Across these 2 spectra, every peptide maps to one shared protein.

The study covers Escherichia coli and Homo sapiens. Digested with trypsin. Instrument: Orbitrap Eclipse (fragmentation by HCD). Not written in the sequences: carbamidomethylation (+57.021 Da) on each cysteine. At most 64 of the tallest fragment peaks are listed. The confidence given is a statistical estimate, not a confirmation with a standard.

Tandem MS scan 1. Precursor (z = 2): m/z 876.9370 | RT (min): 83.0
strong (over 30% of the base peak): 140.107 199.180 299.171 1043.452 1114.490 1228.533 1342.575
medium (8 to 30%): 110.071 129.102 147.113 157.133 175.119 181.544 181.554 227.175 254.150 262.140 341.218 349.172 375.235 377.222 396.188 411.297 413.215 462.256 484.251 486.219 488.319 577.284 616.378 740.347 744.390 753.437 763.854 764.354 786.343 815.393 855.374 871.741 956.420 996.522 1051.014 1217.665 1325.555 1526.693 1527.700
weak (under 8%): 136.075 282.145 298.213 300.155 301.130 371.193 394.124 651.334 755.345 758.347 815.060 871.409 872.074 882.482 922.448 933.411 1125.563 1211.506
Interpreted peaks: 147.113 y1 +K | 262.140 y2 +D | 349.172 y3 +S | 462.256 y4 +L | 577.284 y5 +D | 740.347 y6 +Y | 855.374 y7 +D | 956.420 y8 +T | 1043.452 y9 +S | 1114.490 y10 +A | 1228.533 y11 +N | 1342.575 y12 +N | 1526.693 y13 +K(prop) | 763.854 y13^2+ | 227.175 b2 +LI | 411.297 b3 +K(prop) | 129.102 y1-H2O | 1211.506 y11-NH3 | 1325.555 y12-NH3 | 755.345 y13-NH3^2+ | 199.180 a2 | 298.213 int IK(prop) | 299.171 int K(prop)N | 394.124 int DYD | 413.215 int K(prop)NN | 484.251 int K(prop)NNA | 136.075 immonium Y | 764.354 y13^2+ isotope | 1527.700 y13 isotope
Best candidate: LIK(prop)NNASTDYDLSDK, probability 90%

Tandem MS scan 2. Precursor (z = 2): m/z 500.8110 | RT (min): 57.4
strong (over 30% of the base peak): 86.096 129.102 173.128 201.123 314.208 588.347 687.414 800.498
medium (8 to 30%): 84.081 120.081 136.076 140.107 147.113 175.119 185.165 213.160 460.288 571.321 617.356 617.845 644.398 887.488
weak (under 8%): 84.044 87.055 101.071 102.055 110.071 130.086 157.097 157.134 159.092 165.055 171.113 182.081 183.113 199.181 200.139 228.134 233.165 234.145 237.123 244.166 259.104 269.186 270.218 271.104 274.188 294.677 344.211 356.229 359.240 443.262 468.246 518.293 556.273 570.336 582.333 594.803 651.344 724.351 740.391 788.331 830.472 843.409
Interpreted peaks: 175.119 y1 +R | 359.240 y2 +K(prop) | 460.288 y3 +T | 588.347 y4 +Q | 294.677 y4^2+ | 687.414 y5 +V | 344.211 y5^2+ | 800.498 y6 +L | 201.123 b2 +SL | 314.208 b3 +L | 443.262 y3-NH3 | 570.336 y4-H2O | 571.321 y4-NH3 | 183.113 b2-H2O | 173.128 a2 | 185.165 int LV-CO | 200.139 int VQ-CO | 213.160 int LV | 228.134 int VQ | 84.044 immonium Q-NH3 | 86.096 immonium L/I | 101.071 immonium Q
Best candidate: SLLVQTK(prop)R, probability 90%

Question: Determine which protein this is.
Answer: Large ribosomal subunit protein uL3 (RPL3, P39023, Homo sapiens).

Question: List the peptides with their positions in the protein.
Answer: LIKNNASTDYDLSDK (298-312), SLLVQTKR (350-357).

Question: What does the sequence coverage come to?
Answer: 23 of 403 amino acid residues (6%).